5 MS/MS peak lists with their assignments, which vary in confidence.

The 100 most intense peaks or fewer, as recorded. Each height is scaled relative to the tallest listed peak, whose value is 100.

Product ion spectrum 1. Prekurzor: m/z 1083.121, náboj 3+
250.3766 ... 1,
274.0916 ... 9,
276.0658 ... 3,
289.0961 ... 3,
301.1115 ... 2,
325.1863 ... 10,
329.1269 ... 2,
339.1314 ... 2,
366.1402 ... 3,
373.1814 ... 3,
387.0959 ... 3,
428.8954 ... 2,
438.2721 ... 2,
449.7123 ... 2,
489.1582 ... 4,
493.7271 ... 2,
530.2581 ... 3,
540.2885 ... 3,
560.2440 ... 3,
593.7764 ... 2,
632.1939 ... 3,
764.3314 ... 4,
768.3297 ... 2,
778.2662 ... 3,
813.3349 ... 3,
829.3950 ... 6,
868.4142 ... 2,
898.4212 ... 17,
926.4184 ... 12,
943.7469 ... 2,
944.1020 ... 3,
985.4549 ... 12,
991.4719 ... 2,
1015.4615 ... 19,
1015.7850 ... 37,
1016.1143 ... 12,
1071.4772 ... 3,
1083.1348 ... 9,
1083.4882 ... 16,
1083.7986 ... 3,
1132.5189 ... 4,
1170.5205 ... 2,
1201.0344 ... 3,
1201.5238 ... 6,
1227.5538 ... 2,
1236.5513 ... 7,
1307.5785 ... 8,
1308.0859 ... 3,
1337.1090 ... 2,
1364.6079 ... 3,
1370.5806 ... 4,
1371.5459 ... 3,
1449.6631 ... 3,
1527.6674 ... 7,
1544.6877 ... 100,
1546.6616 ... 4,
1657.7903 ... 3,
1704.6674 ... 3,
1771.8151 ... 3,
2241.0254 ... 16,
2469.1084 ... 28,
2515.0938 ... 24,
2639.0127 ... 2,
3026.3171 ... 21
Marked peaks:
- internal DC[+57.0215], 276.0658
- internal C[+57.0215]Q, 289.0961
- internal PLN, 325.1863
- internal PC[+57.0215]A, 329.1269
- internal PLNI, 438.2721
- y7 2+, 449.7123
- internal PC[+57.0215]AC[+57.0215], 489.1582
- y4, 540.2885
- internal PSNNF, 560.2440
- b6-H2O, 632.1939
- y13-NH3 2+, 764.3314
- b7, 778.2662
- y14 2+, 829.3950
- y7, 898.4212
- y8, 985.4549
- y17 2+, 991.4719
- y9, 1132.5189
- y23-H2O 2+, 1370.5806
- y13-NH3, 1527.6674
- y13, 1544.6877
- y14, 1657.7903
- y15, 1771.8151
Suggested sequence: GTSEDC[+57.0215]QPC[+57.0215]AC[+57.0215]PLNIPSNNFSPTC[+57.0215]HLDR
Assignment confidence: fairly confident
Other candidates: none close
Chemical formula: C131H203N41O48S4 | Explained intensity: 41% | Observed mass: 3246.341 Da

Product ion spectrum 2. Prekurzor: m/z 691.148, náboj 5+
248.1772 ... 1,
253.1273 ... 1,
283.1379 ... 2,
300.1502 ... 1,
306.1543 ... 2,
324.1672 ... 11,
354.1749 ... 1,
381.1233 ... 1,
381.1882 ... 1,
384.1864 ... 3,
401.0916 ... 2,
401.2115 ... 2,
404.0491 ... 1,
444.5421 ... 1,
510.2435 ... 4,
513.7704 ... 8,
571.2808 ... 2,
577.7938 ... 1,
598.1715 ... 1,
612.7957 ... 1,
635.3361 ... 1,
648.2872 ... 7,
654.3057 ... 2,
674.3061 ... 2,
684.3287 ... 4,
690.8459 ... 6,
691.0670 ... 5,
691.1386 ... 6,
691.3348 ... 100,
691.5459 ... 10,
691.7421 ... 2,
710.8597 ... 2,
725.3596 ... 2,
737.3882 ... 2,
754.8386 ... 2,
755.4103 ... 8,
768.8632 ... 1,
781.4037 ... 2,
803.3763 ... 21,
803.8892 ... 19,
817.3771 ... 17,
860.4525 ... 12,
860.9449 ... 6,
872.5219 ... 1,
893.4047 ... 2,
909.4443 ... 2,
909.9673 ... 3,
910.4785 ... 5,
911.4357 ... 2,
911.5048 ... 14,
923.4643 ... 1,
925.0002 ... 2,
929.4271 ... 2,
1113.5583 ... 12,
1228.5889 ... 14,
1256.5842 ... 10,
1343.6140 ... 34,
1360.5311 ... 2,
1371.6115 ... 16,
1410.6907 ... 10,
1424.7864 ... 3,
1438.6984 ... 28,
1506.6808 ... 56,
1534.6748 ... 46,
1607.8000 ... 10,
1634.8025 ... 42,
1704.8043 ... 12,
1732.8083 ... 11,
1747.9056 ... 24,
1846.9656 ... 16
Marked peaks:
- b9-NH3, 929.4271
- y12, 1506.6808
- y13, 1634.8025
- b16, 1704.8043
- y14, 1747.9056
- y15, 1846.9656
Suggested sequence: NLVGVTM[+15.9949]TNC[+57.0215]GITDLVLKDC[+57.0215]PKMMFIHATR
Assignment confidence: tentative
Other candidates: NLVGVTMTNC[+57.0215]GITDLVLKDC[+57.0215]PKMM[+15.9949]FIHATR - doubtful; NLVGVTMTNC[+57.0215]GITDLVLKDC[+57.0215]PKM[+15.9949]MFIHATR - doubtful
Observed mass: 3450.704 Da

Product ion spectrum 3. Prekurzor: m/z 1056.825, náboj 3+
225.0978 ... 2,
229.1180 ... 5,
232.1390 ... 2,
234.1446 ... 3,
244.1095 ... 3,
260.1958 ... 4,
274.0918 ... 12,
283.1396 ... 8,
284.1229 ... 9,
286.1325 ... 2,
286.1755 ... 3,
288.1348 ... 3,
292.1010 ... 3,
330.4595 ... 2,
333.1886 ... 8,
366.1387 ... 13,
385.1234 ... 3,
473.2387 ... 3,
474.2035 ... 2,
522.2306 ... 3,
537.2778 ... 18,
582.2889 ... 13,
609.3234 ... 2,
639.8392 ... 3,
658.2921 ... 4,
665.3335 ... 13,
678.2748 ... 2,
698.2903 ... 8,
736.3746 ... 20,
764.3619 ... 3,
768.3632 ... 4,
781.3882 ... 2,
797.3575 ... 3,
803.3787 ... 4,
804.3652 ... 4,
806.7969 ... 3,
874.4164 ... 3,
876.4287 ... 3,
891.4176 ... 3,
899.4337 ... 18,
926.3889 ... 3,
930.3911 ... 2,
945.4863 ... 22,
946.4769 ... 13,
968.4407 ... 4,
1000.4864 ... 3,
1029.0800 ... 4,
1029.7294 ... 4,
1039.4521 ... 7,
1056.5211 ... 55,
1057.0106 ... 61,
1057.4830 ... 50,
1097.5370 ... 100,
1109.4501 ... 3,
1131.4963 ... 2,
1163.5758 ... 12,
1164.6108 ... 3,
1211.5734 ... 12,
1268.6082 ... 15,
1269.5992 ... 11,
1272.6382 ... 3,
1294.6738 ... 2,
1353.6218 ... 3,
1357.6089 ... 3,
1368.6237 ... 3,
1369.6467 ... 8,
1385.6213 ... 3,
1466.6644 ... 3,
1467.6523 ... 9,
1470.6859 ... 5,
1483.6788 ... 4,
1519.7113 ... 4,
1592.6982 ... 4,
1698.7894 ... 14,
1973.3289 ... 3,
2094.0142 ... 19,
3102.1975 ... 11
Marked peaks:
- y2, 232.1390
- internal GW, 244.1095
- internal PGQ, 283.1396
- y3, 333.1886
- b6-NH3, 522.2306
- y5, 537.2778
- internal PGQGLE, 582.2889
- y6, 665.3335
- y7, 736.3746
- b8-NH3, 764.3619
- b8, 781.3882
- y8, 899.4337
- y9, 1000.4864
- y10, 1097.5370
- y11, 1211.5734
- y12, 1268.6082
- b12, 1357.6089
- y13, 1369.6467
- y14-NH3, 1466.6644
- b13, 1470.6859
- y14, 1483.6788
- y16, 1698.7894
Suggested sequence: QAPGQGLEWM[+15.9949]GWINTNTGNPTYAQGFTGR
Assignment confidence: fairly confident
Other candidates: none close
Chemical formula: C139H202N40O44S | Explained intensity: 39% | Observed mass: 3167.453 Da

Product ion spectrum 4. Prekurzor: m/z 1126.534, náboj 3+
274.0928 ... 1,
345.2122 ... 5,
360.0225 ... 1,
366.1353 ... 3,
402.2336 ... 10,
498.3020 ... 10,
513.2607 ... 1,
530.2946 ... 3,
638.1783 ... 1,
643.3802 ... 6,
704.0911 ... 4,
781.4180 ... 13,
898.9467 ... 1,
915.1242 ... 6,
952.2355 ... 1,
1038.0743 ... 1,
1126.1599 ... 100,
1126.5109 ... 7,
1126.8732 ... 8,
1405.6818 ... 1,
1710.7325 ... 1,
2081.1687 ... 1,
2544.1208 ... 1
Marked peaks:
- y3, 345.2122
- y4, 402.2336
- b4, 498.3020
- y5-NH3, 513.2607
- y5, 530.2946
- y6, 643.3802
- b7, 781.4180
Suggested sequence: LLRDPADASEAHESSSRGEAGAPGEEDIQGPTK
Assignment confidence: tentative
Other candidates: none close
Observed mass: 3376.580 Da

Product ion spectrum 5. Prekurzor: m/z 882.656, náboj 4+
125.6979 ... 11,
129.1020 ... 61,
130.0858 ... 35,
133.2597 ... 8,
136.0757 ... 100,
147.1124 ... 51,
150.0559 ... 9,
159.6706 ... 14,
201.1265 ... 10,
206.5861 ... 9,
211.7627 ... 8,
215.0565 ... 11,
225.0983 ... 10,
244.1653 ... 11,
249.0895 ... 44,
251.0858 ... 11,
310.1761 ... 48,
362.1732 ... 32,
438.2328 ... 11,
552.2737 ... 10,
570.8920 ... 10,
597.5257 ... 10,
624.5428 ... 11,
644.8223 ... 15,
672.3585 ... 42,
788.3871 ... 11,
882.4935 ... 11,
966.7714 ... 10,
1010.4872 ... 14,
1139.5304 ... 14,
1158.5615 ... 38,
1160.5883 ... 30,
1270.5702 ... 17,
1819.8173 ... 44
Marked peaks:
- y1-H2O, 129.1020
- y1-NH3, 130.0858
- Imm-Y, 136.0757
- y1, 147.1124
- internal SH, 225.0983
- y2, 310.1761
- y4, 438.2328
- y5, 552.2737
- b10 2+, 644.8223
- b5, 672.3585
- b13 2+, 788.3871
- y9, 1010.4872
- y10, 1139.5304
- y11, 1270.5702
- b15, 1819.8173
Suggested sequence: FRRPDIQYPDATDEDITSHMESEELNGAYK
Assignment confidence: fairly confident
Other candidates: none close
Chemical formula: C151H227N41O55S | Explained intensity: 62% | Observed mass: 3526.595 Da

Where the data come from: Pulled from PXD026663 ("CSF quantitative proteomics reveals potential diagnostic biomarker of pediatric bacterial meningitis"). Taxonomy: Homo sapiens. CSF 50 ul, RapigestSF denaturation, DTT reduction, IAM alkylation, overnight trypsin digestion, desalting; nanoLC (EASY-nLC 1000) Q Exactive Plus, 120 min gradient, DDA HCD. The sample was digested using trypsin. Note that fragments of known charge are reported as if singly charged.